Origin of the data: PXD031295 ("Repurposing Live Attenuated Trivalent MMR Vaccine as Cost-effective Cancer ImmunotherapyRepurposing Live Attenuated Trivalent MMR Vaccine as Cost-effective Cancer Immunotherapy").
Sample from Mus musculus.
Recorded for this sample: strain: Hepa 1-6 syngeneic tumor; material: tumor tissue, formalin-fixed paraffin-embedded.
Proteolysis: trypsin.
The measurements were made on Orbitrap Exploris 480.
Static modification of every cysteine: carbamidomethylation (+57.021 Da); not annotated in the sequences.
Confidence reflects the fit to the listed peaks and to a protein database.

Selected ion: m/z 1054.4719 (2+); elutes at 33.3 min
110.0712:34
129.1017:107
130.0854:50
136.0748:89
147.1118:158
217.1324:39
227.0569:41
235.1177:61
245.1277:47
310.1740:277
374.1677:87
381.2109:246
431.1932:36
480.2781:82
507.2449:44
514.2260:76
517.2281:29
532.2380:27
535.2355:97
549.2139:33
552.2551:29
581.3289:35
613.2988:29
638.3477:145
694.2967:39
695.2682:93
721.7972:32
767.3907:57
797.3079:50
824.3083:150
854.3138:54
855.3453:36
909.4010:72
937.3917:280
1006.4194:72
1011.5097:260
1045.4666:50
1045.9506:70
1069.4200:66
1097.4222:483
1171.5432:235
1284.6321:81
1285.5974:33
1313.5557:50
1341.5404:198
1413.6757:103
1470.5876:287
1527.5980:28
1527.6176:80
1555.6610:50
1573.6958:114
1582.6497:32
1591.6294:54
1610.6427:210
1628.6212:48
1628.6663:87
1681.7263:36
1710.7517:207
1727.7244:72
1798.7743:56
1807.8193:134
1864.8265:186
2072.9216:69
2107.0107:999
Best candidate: GWGPHCEICPFEGTVAYK
Conf.: confident
Runners-up: nothing close
Chemical formula: C95H134N24O27S2; Monoisotopic mass: 2106.9292 Da; Error: +0.0 ppm; Matched intensity: 75%; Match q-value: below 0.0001; Observed mass: 2106.929 Da; Residues whose order the peaks leave open: G1-W2, P10-F11
Matched peaks:
110.0712:34 [H immonium]
129.1017:107 [y1-H2O+]
130.0854:50 [y1-NH3+]
136.0748:89 [Y immonium]
147.1118:158 [y1+]
217.1324:39 [internal PF-CO]
227.0569:41 [?]
235.1177:61 [internal PH]
245.1277:47 [internal PF]
310.1740:277 [y2+]
374.1677:87 [internal PFE]
381.2109:246 [y3+]
431.1932:36 [internal PFEG]
480.2781:82 [y4+]
507.2449:44 [a5+]
514.2260:76 [?]
517.2281:29 [b5-H2O+]
532.2380:27 [internal PFEGT]
535.2355:97 [b5+]
549.2139:33 [b9++]
552.2551:29 [?]
581.3289:35 [y5+]
613.2988:29 [?]
638.3477:145 [y6+]
694.2967:39 [?]
695.2682:93 [b6+]
721.7972:32 [?]
767.3907:57 [y7+]
797.3079:50 [internal PHCEIC]
824.3083:150 [b7+]
854.3138:54 [?]
855.3453:36 [?]
909.4010:72 [a8+]
937.3917:280 [b8+]
1006.4194:72 [?]
1011.5097:260 [y9+]
1045.4666:50 [prec-H2O++]
1045.9506:70 [prec-NH3++]
1069.4200:66 [?]
1097.4222:483 [b9+]
1171.5432:235 [y10+]
1284.6321:81 [y11+]
1285.5974:33 [?]
1313.5557:50 [a11+]
1341.5404:198 [b11+]
1413.6757:103 [y12+]
1470.5876:287 [b12+]
1527.5980:28 [?]
1527.6176:80 [b13+]
1555.6610:50 [y13-H2O+]
1573.6958:114 [y13+]
1582.6497:32 [?]
1591.6294:54 [?]
1610.6427:210 [b14-H2O+]
1628.6212:48 [?]
1628.6663:87 [b14+]
1681.7263:36 [?]
1710.7517:207 [y14+]
1727.7244:72 [b15+]
1798.7743:56 [b16+]
1807.8193:134 [y15+]
1864.8265:186 [y16+]
2072.9216:69 [?]
2107.0107:999 [?]